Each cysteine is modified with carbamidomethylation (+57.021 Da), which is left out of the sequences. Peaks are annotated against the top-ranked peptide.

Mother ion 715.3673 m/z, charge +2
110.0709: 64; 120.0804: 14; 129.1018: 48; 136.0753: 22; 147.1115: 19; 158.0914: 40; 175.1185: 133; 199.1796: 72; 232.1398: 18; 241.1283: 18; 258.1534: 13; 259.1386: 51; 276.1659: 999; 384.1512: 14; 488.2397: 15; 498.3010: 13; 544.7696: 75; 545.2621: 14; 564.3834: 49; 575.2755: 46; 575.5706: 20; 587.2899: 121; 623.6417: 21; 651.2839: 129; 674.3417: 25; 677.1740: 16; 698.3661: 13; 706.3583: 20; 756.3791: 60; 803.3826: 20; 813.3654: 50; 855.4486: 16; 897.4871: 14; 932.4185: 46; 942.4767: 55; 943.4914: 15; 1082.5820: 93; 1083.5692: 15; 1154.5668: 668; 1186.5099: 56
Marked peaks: y1-NH3 at 158.0914 | y1 at 175.1185 | a2 at 199.1796 | y2-H2O at 258.1534 | y2-NH3 at 259.1386 | y2 at 276.1659 | y4 at 488.2397 | b4 at 498.3010 | y9++ at 544.7696 | y5 at 575.2755 | y6 at 674.3417 | prec-H2O++ at 706.3583 | b6 at 756.3791 | y7 at 803.3826 | b7 at 855.4486 | y8 at 932.4185 | b8 at 942.4767 | b10 at 1154.5668 | y10-NH3 at 1186.5099
What it could be:
1. LIDREEVSPDTR (prob. 0.99)
Mods: none
Elemental formula: C59H100N18O23
Theoretical neutral mass: 1428.7209 Da
Bonds covered: 8 of 11
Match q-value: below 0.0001
Protein: NADH-cytochrome b5 reductase (MEDL_24810, A0A8S3RX71)
Residues: 52-63
Measured neutral mass: 1428.720 Da
Stretches of unproven order: L1-D3, P9-D10

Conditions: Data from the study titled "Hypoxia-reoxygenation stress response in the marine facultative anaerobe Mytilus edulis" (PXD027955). Source species: Mytilus edulis. Recorded for this sample: material: digestive gland mitochondria; extract: phosphoprotein enrichment; treatment: normoxic control. The protease here was trypsin. Recorded on Q Exactive.